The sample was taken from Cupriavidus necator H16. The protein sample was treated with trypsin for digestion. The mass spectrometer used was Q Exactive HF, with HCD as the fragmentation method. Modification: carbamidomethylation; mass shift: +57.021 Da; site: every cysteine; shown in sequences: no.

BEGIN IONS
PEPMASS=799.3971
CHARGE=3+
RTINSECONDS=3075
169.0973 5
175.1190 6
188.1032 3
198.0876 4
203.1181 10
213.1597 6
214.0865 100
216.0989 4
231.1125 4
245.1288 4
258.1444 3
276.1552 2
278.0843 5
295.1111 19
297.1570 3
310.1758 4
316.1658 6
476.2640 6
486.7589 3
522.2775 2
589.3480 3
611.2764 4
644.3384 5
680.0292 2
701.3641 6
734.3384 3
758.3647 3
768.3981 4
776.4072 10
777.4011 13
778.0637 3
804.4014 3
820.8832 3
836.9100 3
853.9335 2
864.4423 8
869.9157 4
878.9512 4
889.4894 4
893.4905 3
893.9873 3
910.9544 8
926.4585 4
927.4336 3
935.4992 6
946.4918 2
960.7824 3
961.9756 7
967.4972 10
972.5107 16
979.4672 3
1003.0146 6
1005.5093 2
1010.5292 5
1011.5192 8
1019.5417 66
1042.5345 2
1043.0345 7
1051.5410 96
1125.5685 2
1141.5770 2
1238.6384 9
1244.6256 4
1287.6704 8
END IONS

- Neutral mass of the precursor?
  With 1.00728 as the proton mass, (m/z − 1.00728) × 3 = 2395.169 Da.

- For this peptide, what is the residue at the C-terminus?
  Arginine, i.e. R.

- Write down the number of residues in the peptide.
  Number of residues: 20.

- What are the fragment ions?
  175.1190 (y1), 476.2640 (y4), 589.3480 (y5), 864.4423 (y7), 979.4672 (y8), 804.4014 (y13++), 853.9335 (y14++), 910.9544 (y15++), 967.4972 (y16++), 1003.0146 (y17++), 1051.5410 (y18++), 701.3641 (y18+++), 295.1111 (b2), 878.9512 (y15-CH4SO++), 935.4992 (y16-CH4SO++), 1019.5417 (y18-CH4SO++), 1042.5345 (y18-H2O++), 1043.0345 (y18-NH3++), 231.1125 (b2-CH4SO), 758.3647 (b13-NH3++), 778.0637 (p-CH4SO+++)

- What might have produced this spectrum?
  {"FM[Oxidation]PALNVTREEIDQM[Oxidation]IGMLR": "99%"}